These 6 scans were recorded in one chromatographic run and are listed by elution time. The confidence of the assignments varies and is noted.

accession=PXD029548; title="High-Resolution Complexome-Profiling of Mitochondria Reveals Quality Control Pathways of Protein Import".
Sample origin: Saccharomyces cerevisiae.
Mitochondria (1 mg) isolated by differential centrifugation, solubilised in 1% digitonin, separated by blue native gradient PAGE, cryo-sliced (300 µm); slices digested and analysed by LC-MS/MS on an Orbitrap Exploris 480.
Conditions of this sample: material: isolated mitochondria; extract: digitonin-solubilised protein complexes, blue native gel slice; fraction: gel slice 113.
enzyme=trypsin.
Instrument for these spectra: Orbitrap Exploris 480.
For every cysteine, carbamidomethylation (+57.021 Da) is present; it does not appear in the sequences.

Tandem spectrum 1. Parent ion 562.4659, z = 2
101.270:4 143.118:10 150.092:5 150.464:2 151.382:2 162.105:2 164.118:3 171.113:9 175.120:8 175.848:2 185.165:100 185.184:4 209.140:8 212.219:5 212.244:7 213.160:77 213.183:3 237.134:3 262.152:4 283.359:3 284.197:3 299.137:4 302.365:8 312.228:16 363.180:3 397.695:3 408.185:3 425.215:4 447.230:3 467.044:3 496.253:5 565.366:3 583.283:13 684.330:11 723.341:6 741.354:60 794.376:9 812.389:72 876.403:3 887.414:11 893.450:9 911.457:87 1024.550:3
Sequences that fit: unassigned
Precursor neutral mass: 1122.917 Da

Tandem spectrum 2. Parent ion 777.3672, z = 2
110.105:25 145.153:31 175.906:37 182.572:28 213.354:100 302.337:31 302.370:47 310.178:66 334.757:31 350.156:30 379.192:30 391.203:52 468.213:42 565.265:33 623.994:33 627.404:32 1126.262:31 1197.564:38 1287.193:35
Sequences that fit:
#1 LGGETGAQQFSSPM(+15.99)K | low, 60%
Precursor neutral mass: 1552.720 Da
Peak identities: {"391.203": "y3", "565.265": "y5", "1197.564": "y11"}

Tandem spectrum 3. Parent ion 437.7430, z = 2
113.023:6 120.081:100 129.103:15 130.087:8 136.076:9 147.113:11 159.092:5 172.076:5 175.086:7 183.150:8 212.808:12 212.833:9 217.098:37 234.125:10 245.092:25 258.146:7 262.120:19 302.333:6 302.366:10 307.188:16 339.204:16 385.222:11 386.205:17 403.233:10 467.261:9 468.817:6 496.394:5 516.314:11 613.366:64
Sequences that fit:
#1 FNPLQQK | moderate, 80%
Precursor neutral mass: 873.471 Da
Peak identities: {"120.081": "immonium F", "129.103": "y1-H2O", "130.087": "y1-NH3", "147.113": "y1", "234.125": "a2", "245.092": "b2-NH3", "258.146": "y2-NH3", "262.120": "b2", "307.188": "y5++", "339.204": "internal PLQ", "385.222": "y3-H2O", "386.205": "y3-NH3", "403.233": "y3", "467.261": "internal PLQQ", "516.314": "y4", "613.366": "y5"}

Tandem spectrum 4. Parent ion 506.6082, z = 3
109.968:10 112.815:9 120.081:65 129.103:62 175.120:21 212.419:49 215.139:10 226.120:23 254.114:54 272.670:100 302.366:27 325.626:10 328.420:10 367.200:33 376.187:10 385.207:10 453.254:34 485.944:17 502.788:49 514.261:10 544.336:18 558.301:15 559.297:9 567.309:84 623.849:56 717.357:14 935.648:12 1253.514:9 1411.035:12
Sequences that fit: not identified
Precursor neutral mass: 1516.803 Da

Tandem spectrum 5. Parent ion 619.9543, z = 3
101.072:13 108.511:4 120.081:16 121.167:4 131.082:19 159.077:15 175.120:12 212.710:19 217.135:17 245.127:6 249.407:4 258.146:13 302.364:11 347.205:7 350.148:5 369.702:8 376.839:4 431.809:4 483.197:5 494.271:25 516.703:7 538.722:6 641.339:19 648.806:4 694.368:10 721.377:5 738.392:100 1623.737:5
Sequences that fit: unassigned
Precursor neutral mass: 1856.841 Da

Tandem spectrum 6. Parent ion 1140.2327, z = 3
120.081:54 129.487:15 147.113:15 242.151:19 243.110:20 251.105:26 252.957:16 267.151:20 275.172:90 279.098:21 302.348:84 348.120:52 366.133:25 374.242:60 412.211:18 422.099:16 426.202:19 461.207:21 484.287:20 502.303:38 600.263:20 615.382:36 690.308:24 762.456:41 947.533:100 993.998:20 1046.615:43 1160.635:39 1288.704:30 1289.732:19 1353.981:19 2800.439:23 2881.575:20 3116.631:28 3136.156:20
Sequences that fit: unassigned
Precursor neutral mass: 3417.676 Da